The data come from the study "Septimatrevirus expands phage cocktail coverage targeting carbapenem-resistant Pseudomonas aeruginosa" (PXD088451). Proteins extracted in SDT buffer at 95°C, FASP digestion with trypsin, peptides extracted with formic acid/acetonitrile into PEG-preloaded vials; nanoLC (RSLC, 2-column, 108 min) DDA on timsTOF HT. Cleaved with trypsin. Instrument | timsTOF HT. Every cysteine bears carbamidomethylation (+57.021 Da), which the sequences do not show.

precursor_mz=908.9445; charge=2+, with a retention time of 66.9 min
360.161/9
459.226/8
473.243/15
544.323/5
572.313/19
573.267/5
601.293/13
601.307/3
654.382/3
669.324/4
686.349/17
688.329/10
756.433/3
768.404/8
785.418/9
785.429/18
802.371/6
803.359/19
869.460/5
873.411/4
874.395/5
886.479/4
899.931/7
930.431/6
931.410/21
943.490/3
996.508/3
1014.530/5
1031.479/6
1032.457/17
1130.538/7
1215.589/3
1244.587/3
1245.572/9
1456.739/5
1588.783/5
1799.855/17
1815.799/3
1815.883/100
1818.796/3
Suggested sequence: IDMLVNVTGANSPEEAR as its M+1 isotope [moderate] or IDMLVNVTGAN[Deamidated]SPEEAR [very weak]
Either deamidation, or the instrument picked a heavier isotope.
Protein match: Internal (Core) protein (A0A6M4B765) | Residues: 814-830 | Precursor neutral mass: 1815.874 Da (M+1 peak)
Annotation (top candidate): b3 360.161 | internal-DMLV 459.226 | b4 473.243 | b5 572.313 | y5 601.293 | b6-NH3 669.324 | b6 686.349 | y6 688.329 | b7-NH3 768.404 | b7 785.418 | y7 802.371 | b8-NH3 869.460 | y8 873.411 | b8 886.479 | parent-NH3(2+) 899.931 | y9 930.431 | b9 943.490 | b10-H2O 996.508 | b10 1014.530 | y10 1031.479 | y11 1130.538 | b12 1215.589 | y12 1244.587 | y14 1456.739 | parent 1815.883